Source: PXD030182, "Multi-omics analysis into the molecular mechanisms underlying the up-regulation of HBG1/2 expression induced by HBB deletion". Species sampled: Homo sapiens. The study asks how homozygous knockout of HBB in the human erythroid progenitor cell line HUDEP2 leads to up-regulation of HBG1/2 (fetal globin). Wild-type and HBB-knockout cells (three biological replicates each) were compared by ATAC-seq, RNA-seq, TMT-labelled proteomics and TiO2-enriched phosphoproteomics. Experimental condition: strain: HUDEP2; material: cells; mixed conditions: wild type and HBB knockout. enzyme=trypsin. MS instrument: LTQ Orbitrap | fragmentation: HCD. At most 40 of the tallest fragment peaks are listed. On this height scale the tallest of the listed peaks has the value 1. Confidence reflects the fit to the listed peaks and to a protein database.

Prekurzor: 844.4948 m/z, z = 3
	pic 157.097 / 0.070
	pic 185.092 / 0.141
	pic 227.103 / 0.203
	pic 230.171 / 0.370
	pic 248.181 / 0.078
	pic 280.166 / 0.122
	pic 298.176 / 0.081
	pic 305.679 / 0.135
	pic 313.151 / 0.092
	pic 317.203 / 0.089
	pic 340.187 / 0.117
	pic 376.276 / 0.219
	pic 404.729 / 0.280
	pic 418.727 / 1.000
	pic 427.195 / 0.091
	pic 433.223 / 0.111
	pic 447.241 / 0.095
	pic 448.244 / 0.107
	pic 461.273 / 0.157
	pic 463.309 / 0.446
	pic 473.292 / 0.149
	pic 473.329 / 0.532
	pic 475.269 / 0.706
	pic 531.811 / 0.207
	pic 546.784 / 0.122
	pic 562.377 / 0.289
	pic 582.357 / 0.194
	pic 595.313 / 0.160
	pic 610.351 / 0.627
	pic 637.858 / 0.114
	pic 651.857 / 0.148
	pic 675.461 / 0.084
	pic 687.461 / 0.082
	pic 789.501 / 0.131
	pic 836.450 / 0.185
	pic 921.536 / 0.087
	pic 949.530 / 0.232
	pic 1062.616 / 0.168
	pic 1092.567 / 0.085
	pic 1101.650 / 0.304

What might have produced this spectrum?
(tmt)-VGSHPELLPSIAPSQNLVSK(tmt)
Posterior probability: 99%
Other candidates: none close

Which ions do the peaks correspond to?
int(PS-CO) = 157.097; int(PS) = 185.092; int(PE) = 227.103; tag ion = 230.171; int(LPS-H2O) = 280.166; int(LPS) = 298.176; b4^2 = 305.679; int(PSQ) = 313.151; int(PEL) = 340.187; y1 = 376.276; b6^2 = 418.727; int(PSQN) = 427.195; y2 = 463.309; b3 = 473.292; b7^2 = 475.269; b8^2 = 531.811; y3 = 562.377; a4 = 582.357; b4 = 610.351; y4 = 675.461; y5 = 789.501; b6 = 836.450; a7 = 921.536; b7 = 949.530; b8 = 1062.616; y8 = 1101.650

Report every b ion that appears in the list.
b3, b4, b6, b7 and b8.

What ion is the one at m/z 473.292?
The ion at m/z 473.292 is b3, corresponding to the first 3 residues (VGS), charge 1+.